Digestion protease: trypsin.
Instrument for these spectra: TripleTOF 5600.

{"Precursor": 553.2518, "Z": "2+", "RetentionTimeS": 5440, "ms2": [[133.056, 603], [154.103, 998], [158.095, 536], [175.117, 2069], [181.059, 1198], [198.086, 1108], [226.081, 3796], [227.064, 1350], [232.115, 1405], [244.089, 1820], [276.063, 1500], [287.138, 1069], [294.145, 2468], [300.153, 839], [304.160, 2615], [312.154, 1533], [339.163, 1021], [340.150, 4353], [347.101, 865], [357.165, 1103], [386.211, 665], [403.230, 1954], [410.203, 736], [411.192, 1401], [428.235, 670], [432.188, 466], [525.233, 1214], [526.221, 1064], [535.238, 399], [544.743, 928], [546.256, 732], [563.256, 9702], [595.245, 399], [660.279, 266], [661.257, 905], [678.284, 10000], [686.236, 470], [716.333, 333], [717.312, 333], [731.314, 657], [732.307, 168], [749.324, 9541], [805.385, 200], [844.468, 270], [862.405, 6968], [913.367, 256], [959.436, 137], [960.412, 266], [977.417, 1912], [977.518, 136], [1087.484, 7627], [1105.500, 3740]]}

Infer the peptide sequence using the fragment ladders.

Precursor at m/z 553.2518 and 2+, hence neutral mass 1104.489 Da.

Take water plus a proton (19.018) as the start and read the y series from the C-terminus:
y1 175.117: +156.099 = R
y2 304.160: +129.043 = E
y3 403.230: +99.070 = V
y4 563.256: +160.026 = C(+57.02)
y5 678.284: +115.028 = D
y6 749.324: +71.040 = A
y7 862.405: +113.081 = L/I
y8 977.417: +115.012 = D
Remainder from the last y ion to MH+: 128.08 = Q

Answer: the peptide is QDLADC(cam)VER, with calculated mass 1104.487 Da. Note that the steps do not separate L from I.

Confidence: 0.99
Peak identities: y1 = 175.117 | y2 = 304.160 | y3 = 403.230 | y4 = 563.256 | y5 = 678.284 | y6 = 749.324 | y7 = 862.405 | y8 = 977.417 | b2 = 244.089 | y1-17 = 158.095 | y2-17 = 287.138 | y3-17 = 386.211 | y5-18 = 660.279 | y5-17 = 661.257 | y6-18 = 731.314 | y6-17 = 732.307 | y8-18 = 959.436 | y8-17 = 960.412 | b2-18 = 226.081 | b2-17 = 227.064 | b3-18 = 339.163 | b3-17 = 340.150 | b4-18 = 410.203 | b4-17 = 411.192 | b5-18 = 525.233 | b5-17 = 526.221 | b6-17 = 686.236 | b8-18 = 913.367 | precursor-17^2 = 544.743 | int(DC(cam)) = 276.063 | int(DLA) = 300.153 | int(ADC(cam)) = 347.101